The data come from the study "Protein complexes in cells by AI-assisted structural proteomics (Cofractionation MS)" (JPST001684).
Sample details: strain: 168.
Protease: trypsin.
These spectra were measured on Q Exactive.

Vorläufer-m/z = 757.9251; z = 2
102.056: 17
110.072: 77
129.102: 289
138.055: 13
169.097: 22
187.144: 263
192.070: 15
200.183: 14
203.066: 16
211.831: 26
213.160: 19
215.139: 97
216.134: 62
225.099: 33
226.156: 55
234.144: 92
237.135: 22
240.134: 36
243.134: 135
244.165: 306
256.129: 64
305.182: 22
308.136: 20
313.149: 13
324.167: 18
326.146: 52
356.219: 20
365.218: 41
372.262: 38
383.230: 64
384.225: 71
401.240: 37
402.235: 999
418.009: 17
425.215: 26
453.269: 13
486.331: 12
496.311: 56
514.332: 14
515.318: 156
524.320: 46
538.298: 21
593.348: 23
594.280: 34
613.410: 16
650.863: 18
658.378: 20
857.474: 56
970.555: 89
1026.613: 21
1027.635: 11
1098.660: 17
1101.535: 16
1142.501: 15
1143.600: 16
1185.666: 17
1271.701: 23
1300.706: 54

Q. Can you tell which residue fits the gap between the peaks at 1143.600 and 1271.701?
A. The gap is 128.101, which matches lysine (K), residue mass 128.095.

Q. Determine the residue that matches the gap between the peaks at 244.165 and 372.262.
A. Here the gap is 128.097, a match for lysine (K) with its residue mass of 128.095.

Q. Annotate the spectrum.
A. 244.165 is y(2) | 372.262 is y(3) | 613.410 is y(5) | 857.474 is y(7) | 970.555 is y(8) | 1098.660 is y(9) | 1185.666 is y(10) | 593.348 is y(10)++ | 1300.706 is y(11) | 650.863 is y(11)++ | 215.139 is b(2) | 658.378 is b(6) | 1143.600 is b(10) | 1271.701 is b(11) | 129.102 is y(1)-H2O | 226.156 is y(2)-H2O | 187.144 is a(2) | 102.056 is imm(E)

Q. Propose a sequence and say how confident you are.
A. TIDSKLDELQKPK (confidence 99%)